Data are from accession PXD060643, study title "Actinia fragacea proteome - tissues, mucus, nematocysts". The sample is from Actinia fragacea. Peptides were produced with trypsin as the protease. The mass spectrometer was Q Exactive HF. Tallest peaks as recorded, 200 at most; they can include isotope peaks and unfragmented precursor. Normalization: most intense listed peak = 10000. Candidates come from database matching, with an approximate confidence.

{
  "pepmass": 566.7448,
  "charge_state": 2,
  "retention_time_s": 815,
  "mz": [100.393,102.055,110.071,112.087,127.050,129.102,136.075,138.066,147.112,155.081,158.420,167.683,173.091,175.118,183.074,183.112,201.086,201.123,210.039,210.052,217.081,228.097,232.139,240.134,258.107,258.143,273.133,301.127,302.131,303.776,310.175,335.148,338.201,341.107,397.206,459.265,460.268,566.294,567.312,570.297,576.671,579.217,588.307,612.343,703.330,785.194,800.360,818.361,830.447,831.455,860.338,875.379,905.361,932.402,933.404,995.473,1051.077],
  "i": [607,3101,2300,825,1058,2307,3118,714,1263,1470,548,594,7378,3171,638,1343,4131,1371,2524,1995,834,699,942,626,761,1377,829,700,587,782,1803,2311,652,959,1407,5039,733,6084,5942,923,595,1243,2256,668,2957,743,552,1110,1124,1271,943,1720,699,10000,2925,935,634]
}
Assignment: AEGGDDEGGLGR (confident)
PTMs: none
Chemical formula: C43H69N15O21
Calculated monoisotopic mass: 1131.4792 Da
Precursor error: -3.7 ppm
Explained intensity: 46%
Protein match: Catenin alpha-2-like (LOC116299831, A0A6P8IB19)
Protein positions: 686-697
Neutral mass: 1131.475 Da
Residues whose order the peaks leave open: A1-E2, G8-L10
Identified fragments:
- imm(E), 102.055
- imm(R-NH3), 112.087
- a2, 173.091
- y1, 175.118
- b2-H2O, 183.074
- b2, 201.086
- y2, 232.139
- b3, 258.107
- y5, 459.265
- y5 isotope, 460.268
- y6-H2O, 570.297
- y6, 588.307
- y7, 703.330
- y8, 818.361
- y9, 875.379
- y10, 932.402
- y10 isotope, 933.404